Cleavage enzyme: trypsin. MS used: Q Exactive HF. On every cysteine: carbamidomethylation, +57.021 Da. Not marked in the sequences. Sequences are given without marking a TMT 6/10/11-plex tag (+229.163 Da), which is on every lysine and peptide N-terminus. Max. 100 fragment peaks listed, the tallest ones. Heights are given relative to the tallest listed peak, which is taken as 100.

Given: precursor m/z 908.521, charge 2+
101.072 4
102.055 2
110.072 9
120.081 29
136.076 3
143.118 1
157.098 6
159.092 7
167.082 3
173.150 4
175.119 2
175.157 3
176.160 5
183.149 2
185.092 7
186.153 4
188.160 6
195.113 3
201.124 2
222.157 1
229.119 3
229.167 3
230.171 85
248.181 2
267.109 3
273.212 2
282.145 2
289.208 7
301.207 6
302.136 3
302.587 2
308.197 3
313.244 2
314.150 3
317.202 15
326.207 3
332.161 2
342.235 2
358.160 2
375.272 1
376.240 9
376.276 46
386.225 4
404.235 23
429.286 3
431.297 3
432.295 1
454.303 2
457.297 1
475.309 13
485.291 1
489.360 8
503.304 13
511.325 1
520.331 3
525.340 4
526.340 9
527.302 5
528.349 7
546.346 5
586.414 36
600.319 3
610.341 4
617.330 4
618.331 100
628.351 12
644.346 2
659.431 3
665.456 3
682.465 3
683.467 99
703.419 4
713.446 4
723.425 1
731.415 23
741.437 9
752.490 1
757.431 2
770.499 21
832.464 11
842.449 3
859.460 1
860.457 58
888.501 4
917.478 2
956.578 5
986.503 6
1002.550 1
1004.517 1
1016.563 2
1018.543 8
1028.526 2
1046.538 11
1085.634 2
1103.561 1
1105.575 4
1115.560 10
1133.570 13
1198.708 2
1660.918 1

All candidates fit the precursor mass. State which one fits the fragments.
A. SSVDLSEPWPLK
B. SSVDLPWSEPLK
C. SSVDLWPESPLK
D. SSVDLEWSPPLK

Which one? D, SSVDLEWSPPLK.

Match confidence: 99%
Fragment ions:
102.055 → immonium E
157.098 → internal SP-CO
159.092 → immonium W
167.082 → internal SP-H2O
185.092 → internal SP
195.113 → internal PP
201.124 → internal DL-CO
229.119 → internal DL
230.171 → tag ion
282.145 → internal SPP
289.208 → a1
302.136 → internal SVD
308.197 → internal PPL
317.202 → b1
358.160 → internal DLE
376.240 → a2
376.276 → y1
386.225 → b2-H2O
404.235 → b2
475.309 → a3
485.291 → b3-H2O
489.360 → y2
503.304 → b3
586.414 → y3
600.319 → b4-H2O
618.331 → b4
665.456 → y4-H2O
683.467 → y4
703.419 → a5
731.415 → b5
752.490 → y5-H2O
770.499 → y5
832.464 → a6
842.449 → b6-H2O
860.457 → b6
956.578 → y6
1018.543 → a7
1028.526 → b7-H2O
1046.538 → b7
1105.575 → a8
1115.560 → b8-H2O
1133.570 → b8
1198.708 → y8